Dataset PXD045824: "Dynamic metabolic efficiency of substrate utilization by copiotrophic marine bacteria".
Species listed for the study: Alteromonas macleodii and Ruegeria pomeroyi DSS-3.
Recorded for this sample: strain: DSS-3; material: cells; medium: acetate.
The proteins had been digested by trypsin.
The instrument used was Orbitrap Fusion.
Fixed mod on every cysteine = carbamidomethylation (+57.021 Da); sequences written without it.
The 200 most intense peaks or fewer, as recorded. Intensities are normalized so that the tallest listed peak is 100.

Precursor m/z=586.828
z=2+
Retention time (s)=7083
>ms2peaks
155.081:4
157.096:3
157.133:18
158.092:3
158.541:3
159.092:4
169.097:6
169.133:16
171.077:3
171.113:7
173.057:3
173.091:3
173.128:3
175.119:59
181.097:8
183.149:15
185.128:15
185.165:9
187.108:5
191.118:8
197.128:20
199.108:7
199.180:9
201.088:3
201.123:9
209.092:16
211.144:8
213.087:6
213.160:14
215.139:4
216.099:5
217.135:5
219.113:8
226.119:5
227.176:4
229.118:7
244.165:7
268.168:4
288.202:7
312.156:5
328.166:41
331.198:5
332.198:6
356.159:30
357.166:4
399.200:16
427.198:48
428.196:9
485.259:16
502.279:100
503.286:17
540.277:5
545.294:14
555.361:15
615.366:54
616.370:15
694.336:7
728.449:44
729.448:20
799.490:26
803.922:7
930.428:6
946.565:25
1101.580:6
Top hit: EPFALLPMVR
How sure: 0.99
Chemical formula: C55H89N13O13S; Theoretical neutral mass: 1171.6424 Da; Bonds covered: 6 of 9; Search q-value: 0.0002; Protein: histidine kinase (SPO0163, Q5LWV8); Protein positions: 419-428; Observed mass: 1171.641 Da; Order not fixed by the main ion series: E1-P2, P7-V9
Ion assignments:
* 175.119 = y1
* 502.279 = y4
* 615.366 = y5
* 728.449 = y6
* 799.490 = y7
* 946.565 = y8
* 158.092 = y1-NH3
* 485.259 = y4-NH3
* 209.092 = b2-H2O
* 356.159 = b3-H2O
* 427.198 = b4-H2O
* 540.277 = b5-H2O
* 199.108 = a2
* 157.133 = int(AL-CO)
* 183.149 = int(LP-CO)
* 185.128 = int(AL)
* 191.118 = int(FA-CO)
* 199.180 = int(LL-CO)
* 211.144 = int(LP)
* 219.113 = int(FA)
* 227.176 = int(LL)
* 332.198 = int(FAL)
* 357.166 = b3-H2O iso1
* 503.286 = y4 iso1
* 616.370 = y5 iso1
* 729.448 = y6 iso1